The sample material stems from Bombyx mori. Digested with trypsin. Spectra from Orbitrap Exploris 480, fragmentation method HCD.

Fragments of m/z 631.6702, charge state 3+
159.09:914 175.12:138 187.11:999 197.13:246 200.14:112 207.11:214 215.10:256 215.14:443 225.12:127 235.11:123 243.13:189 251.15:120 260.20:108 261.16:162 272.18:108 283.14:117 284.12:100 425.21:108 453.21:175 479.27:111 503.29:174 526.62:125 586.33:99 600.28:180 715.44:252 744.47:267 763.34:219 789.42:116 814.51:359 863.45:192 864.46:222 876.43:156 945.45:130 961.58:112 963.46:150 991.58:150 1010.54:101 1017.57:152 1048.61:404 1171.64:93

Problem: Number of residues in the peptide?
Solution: It contains 15 residues.

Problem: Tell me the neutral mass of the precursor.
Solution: 1891.989 Da, from (m/z − 1.00728) × 3.

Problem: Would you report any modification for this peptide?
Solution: No, there is none to report.

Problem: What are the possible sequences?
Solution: SDLHFYLSWLKDQLK [0.99]

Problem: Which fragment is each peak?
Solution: imm(W) 159.09; y6+ 744.47; b6+ 763.34; b5+ 600.28; b4+ 453.21; y4+ 503.29; b7+ 876.43; y8+ 1017.57; b8+ 963.46; b8-H2O+ 945.45; y12+++ 526.62; y12++ 789.42; y2+ 260.20; a4+ 425.21